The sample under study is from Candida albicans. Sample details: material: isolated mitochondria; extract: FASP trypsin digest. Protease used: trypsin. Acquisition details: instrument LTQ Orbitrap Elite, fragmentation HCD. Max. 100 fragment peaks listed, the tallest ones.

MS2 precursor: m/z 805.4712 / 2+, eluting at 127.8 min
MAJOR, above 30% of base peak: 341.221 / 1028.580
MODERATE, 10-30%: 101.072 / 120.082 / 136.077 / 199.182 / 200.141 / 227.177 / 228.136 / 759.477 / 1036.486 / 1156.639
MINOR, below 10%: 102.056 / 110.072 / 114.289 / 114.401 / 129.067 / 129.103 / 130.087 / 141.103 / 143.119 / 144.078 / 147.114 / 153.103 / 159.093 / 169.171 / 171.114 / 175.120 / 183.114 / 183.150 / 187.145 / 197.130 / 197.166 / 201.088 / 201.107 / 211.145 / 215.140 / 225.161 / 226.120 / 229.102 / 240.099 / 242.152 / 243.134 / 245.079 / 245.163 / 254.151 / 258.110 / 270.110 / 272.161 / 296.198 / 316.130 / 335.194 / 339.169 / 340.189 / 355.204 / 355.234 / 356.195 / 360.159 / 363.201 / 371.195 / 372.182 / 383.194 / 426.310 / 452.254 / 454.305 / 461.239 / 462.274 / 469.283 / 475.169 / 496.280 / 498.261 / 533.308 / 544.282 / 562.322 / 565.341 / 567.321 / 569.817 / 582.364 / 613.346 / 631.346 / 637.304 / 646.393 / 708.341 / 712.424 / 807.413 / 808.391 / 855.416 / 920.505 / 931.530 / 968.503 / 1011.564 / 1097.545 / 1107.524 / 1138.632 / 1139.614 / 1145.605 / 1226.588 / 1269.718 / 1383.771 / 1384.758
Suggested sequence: LLNLQPGDILAVSTR
Probability: 99%
Monoisotopic mass: 1608.9199 Da | Precursor error: +4.9 ppm | Matched intensity: 58% | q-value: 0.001 | Neutral mass: 1608.928 Da | Order taken from the database: G7-D8, S13-T14
What each peak is:
101.072 immonium Q
143.119 int AV-CO
171.114 int AV
175.120 y1
199.182 a2
200.141 int LN-CO
226.120 int QP
227.177 b2
228.136 int LN
242.152 int LQ
270.110 int PGD
341.221 b3
356.195 int NLQ
363.201 y3
383.194 int PGDI
426.310 a4
454.305 b4
462.274 y4
469.283 int LNLQ
496.280 int PGDIL
533.308 y5
565.341 b5-NH3
567.321 int PGDILA
569.817 y11-H2O 2+
582.364 b5
646.393 y6
759.477 y7
931.530 y9
1028.580 y10
1138.632 y11-H2O
1139.614 y11-NH3
1156.639 y11
1269.718 y12
1383.771 y13